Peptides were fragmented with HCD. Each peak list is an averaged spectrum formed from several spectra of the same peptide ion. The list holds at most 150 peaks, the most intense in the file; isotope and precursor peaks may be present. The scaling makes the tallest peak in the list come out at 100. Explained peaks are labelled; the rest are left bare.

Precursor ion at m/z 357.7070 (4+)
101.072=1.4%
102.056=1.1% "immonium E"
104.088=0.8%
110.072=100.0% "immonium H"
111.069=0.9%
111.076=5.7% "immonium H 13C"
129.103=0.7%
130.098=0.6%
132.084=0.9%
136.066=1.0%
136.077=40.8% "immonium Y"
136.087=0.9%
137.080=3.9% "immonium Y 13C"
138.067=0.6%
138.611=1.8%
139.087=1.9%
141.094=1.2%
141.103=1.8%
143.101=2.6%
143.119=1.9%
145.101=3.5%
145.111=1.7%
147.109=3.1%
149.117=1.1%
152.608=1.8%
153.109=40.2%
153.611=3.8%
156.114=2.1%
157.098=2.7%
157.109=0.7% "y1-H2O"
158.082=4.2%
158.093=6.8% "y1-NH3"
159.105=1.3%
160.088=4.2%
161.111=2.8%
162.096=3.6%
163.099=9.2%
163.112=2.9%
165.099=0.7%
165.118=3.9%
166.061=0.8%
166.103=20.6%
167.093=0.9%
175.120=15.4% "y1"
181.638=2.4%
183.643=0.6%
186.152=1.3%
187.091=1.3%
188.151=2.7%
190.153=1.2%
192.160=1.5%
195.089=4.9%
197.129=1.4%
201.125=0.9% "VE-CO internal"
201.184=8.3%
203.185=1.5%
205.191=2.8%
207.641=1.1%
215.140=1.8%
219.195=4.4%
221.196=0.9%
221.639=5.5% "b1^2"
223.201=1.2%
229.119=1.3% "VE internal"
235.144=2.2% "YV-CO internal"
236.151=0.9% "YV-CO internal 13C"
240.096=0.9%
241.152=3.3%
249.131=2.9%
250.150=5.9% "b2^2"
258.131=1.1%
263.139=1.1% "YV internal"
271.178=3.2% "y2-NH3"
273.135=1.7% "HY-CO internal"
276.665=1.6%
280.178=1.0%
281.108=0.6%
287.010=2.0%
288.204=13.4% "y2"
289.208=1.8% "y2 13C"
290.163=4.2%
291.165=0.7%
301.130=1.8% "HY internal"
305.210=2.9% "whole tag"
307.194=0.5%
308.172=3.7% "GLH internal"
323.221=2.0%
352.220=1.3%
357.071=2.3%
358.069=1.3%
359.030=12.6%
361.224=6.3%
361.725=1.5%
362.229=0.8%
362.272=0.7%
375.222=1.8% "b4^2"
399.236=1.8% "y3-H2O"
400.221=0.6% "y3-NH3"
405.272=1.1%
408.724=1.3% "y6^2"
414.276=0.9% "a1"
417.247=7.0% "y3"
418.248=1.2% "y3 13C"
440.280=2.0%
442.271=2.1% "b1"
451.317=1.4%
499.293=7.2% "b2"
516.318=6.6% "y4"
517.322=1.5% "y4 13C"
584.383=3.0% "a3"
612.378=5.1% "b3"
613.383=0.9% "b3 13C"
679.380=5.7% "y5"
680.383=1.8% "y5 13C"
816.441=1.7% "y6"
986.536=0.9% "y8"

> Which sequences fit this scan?
[iTRAQ8plex]-HGLHYVELR
Estimated confidence: high, 99%
Alternatives: none close

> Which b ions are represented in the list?
b1, b2, b3 and b4.